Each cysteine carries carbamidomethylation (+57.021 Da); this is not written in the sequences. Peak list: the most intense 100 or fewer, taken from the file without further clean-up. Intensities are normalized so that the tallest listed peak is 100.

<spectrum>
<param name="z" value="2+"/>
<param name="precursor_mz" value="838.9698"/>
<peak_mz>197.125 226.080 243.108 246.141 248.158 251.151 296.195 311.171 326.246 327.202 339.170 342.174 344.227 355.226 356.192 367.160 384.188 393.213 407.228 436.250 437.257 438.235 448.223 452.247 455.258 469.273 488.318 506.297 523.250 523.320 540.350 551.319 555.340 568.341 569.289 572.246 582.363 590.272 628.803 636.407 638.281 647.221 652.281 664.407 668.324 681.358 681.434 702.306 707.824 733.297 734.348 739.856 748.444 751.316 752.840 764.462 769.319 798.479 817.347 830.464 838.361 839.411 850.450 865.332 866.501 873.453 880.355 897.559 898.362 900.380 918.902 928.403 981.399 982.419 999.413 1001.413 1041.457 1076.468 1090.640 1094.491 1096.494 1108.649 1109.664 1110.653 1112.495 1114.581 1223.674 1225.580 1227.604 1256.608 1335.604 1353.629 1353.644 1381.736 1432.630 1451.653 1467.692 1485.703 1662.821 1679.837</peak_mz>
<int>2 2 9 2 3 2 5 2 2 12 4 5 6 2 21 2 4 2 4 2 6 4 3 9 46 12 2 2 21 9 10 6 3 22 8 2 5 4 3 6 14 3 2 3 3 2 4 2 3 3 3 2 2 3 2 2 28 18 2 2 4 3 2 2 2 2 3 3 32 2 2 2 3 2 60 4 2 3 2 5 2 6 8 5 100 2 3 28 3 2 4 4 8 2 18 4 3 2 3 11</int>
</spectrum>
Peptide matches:
* [Delta:H(2)C(2)]-VAVSADPNVPNVIVTR (40%)
* none of these (60%)
Fragment assignments: 197.125: b2; 296.195: b3; 436.250: b5-H2O; 488.318: y4; 506.297: y9(2+); 569.289: b6; 798.479: y7; 830.464: prec-NH3(2+); 897.559: y8; 1090.640: y10-H2O; 1108.649: y10; 1223.674: y11; 1381.736: y13

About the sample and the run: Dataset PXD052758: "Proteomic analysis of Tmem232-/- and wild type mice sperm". The sample is from Mus musculus. Experimental condition: material: sperm from caudal epididymis; time: 8 weeks old; multiplexed genotypes: Tmem232 knockout and wild type. Digestion protease: trypsin. The peptides were measured on timsTOF Pro. Fragment m/z values are singly charged equivalents where a charge could be assigned, and as recorded otherwise.